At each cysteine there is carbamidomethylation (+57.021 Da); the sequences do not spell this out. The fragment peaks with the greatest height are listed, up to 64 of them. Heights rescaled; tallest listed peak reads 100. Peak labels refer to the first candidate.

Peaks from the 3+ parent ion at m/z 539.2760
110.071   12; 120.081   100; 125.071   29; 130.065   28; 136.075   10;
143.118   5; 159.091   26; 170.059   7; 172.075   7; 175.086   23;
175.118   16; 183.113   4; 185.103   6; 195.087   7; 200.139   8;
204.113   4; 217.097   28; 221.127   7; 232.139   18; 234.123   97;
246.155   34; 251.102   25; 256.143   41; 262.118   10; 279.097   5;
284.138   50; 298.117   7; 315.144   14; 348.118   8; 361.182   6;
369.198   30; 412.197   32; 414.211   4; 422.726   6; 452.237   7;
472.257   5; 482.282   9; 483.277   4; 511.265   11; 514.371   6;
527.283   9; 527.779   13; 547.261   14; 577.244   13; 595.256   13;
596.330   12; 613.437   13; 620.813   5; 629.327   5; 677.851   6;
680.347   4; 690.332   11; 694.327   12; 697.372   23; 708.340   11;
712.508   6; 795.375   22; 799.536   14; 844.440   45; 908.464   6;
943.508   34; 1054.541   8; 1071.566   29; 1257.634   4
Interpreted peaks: 175.118 -> y1, 232.139 -> y2, 369.198 -> y3, 185.103 -> y3^2, 482.282 -> y4, 596.330 -> y5, 697.372 -> y6, 844.440 -> y7, 422.726 -> y7^2, 943.508 -> y8, 472.257 -> y8^2, 1071.566 -> y9, 1257.634 -> y10, 629.327 -> y10^2, 677.851 -> y11^2, 452.237 -> y11^3, 262.118 -> b2, 680.347 -> y6-NH3, 414.211 -> y7-NH3^2, 1054.541 -> y9-NH3, 527.283 -> y9-H2O^2, 527.779 -> y9-NH3^2, 620.813 -> y10-NH3^2, 234.123 -> a2, 195.087 -> int(HG), 256.143 -> int(PW-CO), 284.138 -> int(PW), 315.144 -> int(WQ), 412.197 -> int(PWQ), 511.265 -> int(PWQV), 110.071 -> immonium H, 120.081 -> immonium F, 159.091 -> immonium W
ID: NFPWQVFTNIHGR - 0.99
Molecular formula: C76H106N22O18; Precursor error: +0.4 ppm; Intensity explained: 64%; Backbone bonds with an ion: 11 of 12; Protein match: Complement C1r subcomponent (C1R, P00736); Protein positions: 474-486; Species: Homo sapiens; Observed mass: 1614.806 Da

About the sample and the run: The sample originates from Homo sapiens. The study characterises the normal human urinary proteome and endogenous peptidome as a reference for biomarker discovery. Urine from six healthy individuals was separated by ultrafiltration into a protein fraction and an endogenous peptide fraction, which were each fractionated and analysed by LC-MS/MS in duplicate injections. Experimental condition: material: urine; clinical group: healthy; extract: protein fraction (ultrafiltration retentate, digested); fraction: fraction 7-9; method: LC-MS/MS, Q Exactive. For these spectra the fragmentation method was HCD.